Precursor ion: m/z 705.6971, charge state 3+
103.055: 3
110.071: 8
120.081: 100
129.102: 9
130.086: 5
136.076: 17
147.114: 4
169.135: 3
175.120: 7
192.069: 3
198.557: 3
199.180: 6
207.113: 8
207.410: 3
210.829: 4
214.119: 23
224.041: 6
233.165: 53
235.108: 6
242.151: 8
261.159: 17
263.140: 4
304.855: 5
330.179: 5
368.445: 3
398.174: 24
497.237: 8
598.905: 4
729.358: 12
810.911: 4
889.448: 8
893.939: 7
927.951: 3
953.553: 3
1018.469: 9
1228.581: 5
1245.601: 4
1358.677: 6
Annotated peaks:
* 147.114 = y1
* 889.448 = y8
* 1018.469 = y9
* 1245.601 = y11
* 1358.677 = y12
* 810.911 = y14(2+)
* 261.159 = b2
* 927.951 = b16(2+)
* 129.102 = y1-H2O
* 130.086 = y1-NH3
* 1228.581 = y11-NH3
* 330.179 = b3-H2O
* 233.165 = a2
* 207.113 = internal SF-CO
* 235.108 = internal SF
* 242.151 = internal IQ
* 263.140 = internal YV
* 497.237 = internal SFYV
* 120.081 = Imm-F
* 136.076 = Imm-Y
Peptide call: FLSFYVIQVEGKDEQANK (90%)
Theoretical neutral mass: 2114.0684 Da | Error: +0.5 ppm | Share of listed intensity explained: 69% | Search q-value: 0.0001 | Organism: Bacillus subtilis | Measured neutral mass: 2114.069 Da | Order not shown by the fragments: F1-L2, S3-F4, Y5-V6, Q8-V9, G11-A16

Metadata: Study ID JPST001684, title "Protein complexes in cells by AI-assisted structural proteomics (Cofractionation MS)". The sample under study is from Bacillus subtilis subsp. subtilis str. 168. Sample conditions: strain: 168. Proteolysis: trypsin. Spectra were acquired on Q Exactive.